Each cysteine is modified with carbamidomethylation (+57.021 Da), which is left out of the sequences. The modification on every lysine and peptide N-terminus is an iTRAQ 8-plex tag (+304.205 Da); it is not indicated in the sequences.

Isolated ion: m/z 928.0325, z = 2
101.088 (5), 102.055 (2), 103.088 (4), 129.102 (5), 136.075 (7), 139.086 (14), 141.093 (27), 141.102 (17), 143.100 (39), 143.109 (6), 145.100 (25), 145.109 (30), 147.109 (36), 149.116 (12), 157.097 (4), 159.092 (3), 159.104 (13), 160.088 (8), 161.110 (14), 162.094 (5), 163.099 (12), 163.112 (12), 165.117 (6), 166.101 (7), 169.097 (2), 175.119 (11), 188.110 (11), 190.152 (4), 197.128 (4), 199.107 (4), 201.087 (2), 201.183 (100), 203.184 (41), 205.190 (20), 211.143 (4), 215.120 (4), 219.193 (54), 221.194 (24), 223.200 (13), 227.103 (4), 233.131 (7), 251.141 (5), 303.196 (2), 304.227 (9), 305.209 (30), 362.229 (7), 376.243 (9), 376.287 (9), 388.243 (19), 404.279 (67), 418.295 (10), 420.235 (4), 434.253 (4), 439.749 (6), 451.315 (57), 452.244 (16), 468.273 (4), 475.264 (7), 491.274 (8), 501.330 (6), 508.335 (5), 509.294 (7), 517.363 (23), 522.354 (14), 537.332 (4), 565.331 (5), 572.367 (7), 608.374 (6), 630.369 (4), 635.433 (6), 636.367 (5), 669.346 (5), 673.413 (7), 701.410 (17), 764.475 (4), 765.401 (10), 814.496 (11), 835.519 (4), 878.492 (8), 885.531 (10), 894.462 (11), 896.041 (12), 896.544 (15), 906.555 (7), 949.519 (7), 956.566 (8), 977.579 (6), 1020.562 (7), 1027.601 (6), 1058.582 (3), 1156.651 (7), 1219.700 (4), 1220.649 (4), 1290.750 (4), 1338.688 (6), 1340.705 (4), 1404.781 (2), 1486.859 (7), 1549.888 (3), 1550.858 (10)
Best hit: M[Oxidation]LAELAAAEIAK
Confidence: probable
Runners-up: none close
Modified residues: oxidation on M1 | Monoisotopic mass: 1854.0746 Da | Error: -13.0 ppm | Bonds covered: 11 of 11 | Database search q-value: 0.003
Identified fragments: E immonium at 102.055, cleaved tag at 305.209, y1 at 451.315, b1 at 452.244, b2-CH4SO at 501.330, y2 at 522.354, a2 at 537.332, b2 at 565.331, b3-CH4SO at 572.367, a3 at 608.374, y3 at 635.433, b3 at 636.367, b4-CH4SO at 701.410, y4 at 764.475, b4 at 765.401, b5-CH4SO at 814.496, y5 at 835.519, b5 at 878.492, b6-CH4SO at 885.531, p-CH4SO++ at 896.041, p-CH4SO++ M+1 at 896.544, y6 at 906.555, b6 at 949.519, b7-CH4SO at 956.566, y7 at 977.579, b7 at 1020.562, b8-CH4SO at 1027.601, b9-CH4SO at 1156.651, y9 at 1219.700, b9 at 1220.649, y10 at 1290.750, b11 at 1404.781

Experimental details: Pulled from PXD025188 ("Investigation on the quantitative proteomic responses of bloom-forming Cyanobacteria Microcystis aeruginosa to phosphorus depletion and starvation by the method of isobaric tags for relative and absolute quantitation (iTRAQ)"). Source organism: Microcystis aeruginosa. Sample conditions: strain: FACHB-905; material: cells; medium: BG-11 with varied phosphorus; time: 7 days; mixed conditions: phosphorus 5.4 mg/L (2 replicates), 0.054 mg/L (3 replicates), 0 mg/L (3 replicates); fraction: SCX fraction 5. Protein cleavage by trypsin. MS/MS on Q Exactive HF, fragmentation by HCD.